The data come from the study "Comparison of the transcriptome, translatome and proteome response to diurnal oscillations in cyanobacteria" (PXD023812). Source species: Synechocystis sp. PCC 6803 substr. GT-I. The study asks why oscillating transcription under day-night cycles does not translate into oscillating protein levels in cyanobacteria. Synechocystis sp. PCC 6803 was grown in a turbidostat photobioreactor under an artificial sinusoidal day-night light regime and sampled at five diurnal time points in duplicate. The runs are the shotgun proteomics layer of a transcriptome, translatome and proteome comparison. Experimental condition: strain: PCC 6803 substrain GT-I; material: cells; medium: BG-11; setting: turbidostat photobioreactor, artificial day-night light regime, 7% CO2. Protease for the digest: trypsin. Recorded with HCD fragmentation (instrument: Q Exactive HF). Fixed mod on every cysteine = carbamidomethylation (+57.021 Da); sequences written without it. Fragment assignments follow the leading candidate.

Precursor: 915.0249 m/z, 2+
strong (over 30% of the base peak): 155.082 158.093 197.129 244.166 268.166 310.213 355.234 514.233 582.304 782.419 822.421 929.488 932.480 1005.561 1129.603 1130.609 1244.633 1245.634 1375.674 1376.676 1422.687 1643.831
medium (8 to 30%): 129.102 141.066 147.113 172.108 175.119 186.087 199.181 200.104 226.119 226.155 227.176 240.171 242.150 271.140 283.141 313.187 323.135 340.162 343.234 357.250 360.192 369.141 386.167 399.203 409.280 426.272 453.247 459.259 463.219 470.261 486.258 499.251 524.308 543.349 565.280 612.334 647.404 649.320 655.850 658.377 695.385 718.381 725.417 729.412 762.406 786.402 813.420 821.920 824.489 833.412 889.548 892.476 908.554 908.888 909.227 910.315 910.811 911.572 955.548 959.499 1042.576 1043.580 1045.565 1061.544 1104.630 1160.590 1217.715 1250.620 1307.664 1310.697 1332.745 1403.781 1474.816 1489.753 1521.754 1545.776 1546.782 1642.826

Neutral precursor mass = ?
The m/z less the proton mass (1.00728), all multiplied by 2, is 1828.035 Da.

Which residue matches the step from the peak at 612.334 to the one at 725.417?
Taking the difference yields 113.083, in agreement with leucine or isoleucine (L/I), residue mass 113.084.

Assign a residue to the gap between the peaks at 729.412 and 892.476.
The gap amounts to 163.064; the matching residue is tyrosine (Y) at residue mass 163.063.

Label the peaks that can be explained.
147.113 y1, 244.166 y2, 343.234 y3, 543.349 y5, 658.377 y6, 729.412 y7, 892.476 y8, 1005.561 y9, 1104.630 y10, 1217.715 y11, 1332.745 y12, 1403.781 y13, 1474.816 y14, 227.176 b2, 355.234 b3, 426.272 b4, 612.334 b6, 725.417 b7, 824.489 b8, 129.102 y1-H2O, 226.155 y2-H2O, 199.181 a2

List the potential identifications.
LLQAADLVLYADSLVPK, 99%
Likely co-fragmented peptide: NAPGIMDSLFSLPFYR [z=2] - 175.119 y1, 186.087 b2, 283.141 b3, 340.162 b4, 453.247 b5, 582.304 y4, 695.385 y5, 782.419 y6, 929.488 y7, 1042.576 y8, 1129.603 y9, 1244.633 y10, 1375.674 y11, 1545.776 y13, 1642.826 y14